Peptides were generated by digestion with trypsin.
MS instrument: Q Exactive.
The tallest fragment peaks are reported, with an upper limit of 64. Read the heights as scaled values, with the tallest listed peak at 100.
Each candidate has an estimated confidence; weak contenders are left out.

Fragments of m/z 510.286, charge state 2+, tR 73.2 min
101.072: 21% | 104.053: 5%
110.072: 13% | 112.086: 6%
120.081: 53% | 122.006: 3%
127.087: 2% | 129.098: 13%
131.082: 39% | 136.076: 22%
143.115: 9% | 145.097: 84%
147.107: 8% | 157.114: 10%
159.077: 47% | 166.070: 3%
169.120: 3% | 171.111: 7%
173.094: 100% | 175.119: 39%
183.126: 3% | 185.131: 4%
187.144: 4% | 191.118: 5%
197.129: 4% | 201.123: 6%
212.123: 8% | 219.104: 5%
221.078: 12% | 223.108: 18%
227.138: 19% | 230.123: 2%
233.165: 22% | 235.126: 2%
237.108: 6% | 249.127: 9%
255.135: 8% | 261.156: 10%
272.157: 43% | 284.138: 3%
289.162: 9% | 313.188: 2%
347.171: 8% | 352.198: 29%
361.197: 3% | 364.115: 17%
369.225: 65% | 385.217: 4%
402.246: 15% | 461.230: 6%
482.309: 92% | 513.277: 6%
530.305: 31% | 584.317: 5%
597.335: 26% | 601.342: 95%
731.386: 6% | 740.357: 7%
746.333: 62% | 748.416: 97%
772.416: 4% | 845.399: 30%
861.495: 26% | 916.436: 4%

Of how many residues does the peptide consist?
A total of 9 residues.

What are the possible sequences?
SALFAQINR
Reliability: 0.99

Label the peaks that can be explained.
748.416: y6 | 601.342: y5 | 120.081: imm F | 159.077: b2 | 175.119: y1 | 131.082: a2 | 530.305: y4 | 861.495: y7 | 101.072: imm Q | 402.246: y3 | 289.162: y2 | 347.171: internal-FAQ | 112.086: imm R-NH3 | 731.386: y6-NH3 | 513.277: y4-NH3 | 584.317: y5-NH3 | 385.217: y3-NH3 | 313.188: internal-AQI
Further peaks fit a co-eluting peptide: TAVC[Methylthio]DIPPR (2+, m/z 509.25): 173.094: b2 | 369.225: y3 | 482.309: y4 | 597.335: y5 | 746.333: y6 | 845.399: y7 | 916.436: y8